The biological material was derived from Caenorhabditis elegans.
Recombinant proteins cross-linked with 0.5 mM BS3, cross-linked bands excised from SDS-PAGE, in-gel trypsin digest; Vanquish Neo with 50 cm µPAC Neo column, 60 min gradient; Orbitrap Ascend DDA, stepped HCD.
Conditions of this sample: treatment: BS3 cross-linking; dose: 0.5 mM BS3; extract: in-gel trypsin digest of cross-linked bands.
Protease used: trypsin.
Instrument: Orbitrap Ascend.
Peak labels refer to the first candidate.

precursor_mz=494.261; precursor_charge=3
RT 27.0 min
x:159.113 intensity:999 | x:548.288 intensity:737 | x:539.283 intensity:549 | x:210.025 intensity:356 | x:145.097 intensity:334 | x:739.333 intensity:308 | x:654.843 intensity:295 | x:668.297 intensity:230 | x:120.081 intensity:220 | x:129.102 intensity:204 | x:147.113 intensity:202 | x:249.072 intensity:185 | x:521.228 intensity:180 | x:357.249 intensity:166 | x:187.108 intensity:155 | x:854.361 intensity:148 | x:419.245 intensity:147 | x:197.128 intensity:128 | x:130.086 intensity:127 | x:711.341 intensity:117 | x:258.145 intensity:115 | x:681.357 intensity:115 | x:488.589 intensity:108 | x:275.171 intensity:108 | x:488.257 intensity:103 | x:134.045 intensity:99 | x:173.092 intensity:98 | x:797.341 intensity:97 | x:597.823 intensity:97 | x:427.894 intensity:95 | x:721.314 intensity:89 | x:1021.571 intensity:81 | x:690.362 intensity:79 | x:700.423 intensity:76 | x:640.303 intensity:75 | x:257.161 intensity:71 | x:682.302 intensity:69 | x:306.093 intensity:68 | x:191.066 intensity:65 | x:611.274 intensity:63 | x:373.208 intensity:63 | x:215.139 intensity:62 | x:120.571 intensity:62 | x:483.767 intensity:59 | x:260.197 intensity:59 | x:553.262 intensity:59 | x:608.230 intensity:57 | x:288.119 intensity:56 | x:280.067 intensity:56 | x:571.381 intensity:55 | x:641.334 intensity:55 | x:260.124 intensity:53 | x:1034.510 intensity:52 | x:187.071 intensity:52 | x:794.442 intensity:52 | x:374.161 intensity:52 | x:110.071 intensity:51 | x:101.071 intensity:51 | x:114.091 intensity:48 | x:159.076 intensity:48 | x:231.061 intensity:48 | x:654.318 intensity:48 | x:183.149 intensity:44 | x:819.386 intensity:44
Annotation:
ion	m/z
y1 +K	147.113
y2 +Q	275.171
y4 +YD	553.262
y5 +K	681.357
y6 +I	794.442
y8 +NL	1021.571
y10(2+) +TE(+57.02)	654.843
y11(2+) +A	690.362
b2 +TA	173.092
y1-H2O	129.102
y1-NH3	130.086
y2-H2O	257.161
y2-NH3	258.145
a2	145.097
precursor-H2O(3+)	488.257
precursor-NH3(3+)	488.589
Q immonium	101.071
Top hit: TATE(+57.02)NLIKYDQK [moderate]